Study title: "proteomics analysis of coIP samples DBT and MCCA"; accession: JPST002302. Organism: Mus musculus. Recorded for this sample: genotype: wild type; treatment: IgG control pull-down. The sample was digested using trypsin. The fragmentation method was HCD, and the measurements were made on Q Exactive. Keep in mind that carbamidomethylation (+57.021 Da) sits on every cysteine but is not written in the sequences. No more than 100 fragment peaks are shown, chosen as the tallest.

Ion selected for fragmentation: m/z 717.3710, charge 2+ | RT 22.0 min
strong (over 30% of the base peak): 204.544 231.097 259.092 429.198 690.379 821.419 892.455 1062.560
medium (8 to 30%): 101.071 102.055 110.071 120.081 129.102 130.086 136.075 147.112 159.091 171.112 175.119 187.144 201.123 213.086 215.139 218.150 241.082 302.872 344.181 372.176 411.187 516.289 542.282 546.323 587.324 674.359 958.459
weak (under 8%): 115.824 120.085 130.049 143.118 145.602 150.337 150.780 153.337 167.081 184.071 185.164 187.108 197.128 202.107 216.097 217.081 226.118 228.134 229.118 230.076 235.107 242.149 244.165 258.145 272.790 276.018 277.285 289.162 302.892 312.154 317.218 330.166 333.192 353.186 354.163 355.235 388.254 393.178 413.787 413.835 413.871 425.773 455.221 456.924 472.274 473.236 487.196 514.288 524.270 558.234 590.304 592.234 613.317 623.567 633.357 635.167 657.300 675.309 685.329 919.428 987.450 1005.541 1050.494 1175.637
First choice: [Acetyl]-SEIGIAMGSGTAVAK
ID confidence: 0.80
Assignments: 102.055 a1 | 129.102 y1-H2O | 130.049 b1 | 130.086 y1-NH3 | 143.118 int IG-CO | 147.112 y1 | 171.112 int IG | 201.123 y2-NH3 | 218.150 y2 | 231.097 a2 | 241.082 b2-H2O | 242.149 int GIA | 259.092 b2 | 317.218 y3 | 344.181 a3 | 354.163 b3-H2O | 355.235 int IGIA | 372.176 b3 | 388.254 y4 | 411.187 b4-H2O | 429.198 b4 | 472.274 y5-NH3 | 514.288 a5 | 524.270 b5-H2O | 542.282 b5 | 546.323 y6 | 613.317 b6 | 633.357 y7 | 690.379 y8 | 821.419 y9 | 892.455 y10 | 1005.541 y11 | 1062.560 y12 | 1175.637 y13